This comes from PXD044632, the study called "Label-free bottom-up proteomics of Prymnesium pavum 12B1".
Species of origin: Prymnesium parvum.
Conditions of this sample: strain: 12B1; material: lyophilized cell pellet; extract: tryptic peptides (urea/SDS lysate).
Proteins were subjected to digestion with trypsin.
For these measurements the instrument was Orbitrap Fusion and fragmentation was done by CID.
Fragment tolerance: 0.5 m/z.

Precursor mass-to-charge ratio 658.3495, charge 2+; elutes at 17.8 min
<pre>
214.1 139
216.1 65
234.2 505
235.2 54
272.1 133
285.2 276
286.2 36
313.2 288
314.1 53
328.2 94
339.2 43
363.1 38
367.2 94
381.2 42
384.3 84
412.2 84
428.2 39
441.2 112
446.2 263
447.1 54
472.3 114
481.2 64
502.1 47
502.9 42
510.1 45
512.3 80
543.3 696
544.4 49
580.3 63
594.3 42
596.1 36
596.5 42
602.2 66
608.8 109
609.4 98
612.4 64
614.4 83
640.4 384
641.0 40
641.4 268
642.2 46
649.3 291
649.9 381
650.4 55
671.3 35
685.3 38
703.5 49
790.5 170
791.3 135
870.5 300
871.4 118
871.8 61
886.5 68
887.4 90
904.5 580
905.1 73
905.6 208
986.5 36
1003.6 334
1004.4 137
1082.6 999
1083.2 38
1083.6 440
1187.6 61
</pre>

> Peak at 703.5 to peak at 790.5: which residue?
It works out to 87.0, which fits serine (S) (residue mass 87.0).

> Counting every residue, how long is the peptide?
The peptide has 13 residues.

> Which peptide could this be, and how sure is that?
VGGVVNSTRPDSK
Estimated probability: 0.99

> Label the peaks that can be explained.
b3 214.1; y2-H2O 216.1; y2 234.2; a4 285.2; b4 313.2; a5 384.3; b5 412.2; y4-H2O 428.2; y4 446.2; y4 isotope 447.1; y11^2 580.3; y12^2 608.8; precursor-H2O^2 649.3; y6 703.5; y7 790.5; b9 870.5; b9 isotope 871.4; y8-H2O 886.5; y8-NH3 887.4; y8 904.5; y9-NH3 986.5; y9 1003.6; y9 isotope 1004.4; b11 1082.6

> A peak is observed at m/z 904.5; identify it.
m/z: 904.5 | Ion: y8 | Description: the last 8 residues (NSTRPDSK), charge 1+

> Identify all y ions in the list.
y2, y4, y6, y7, y8, y9, y11 and y12.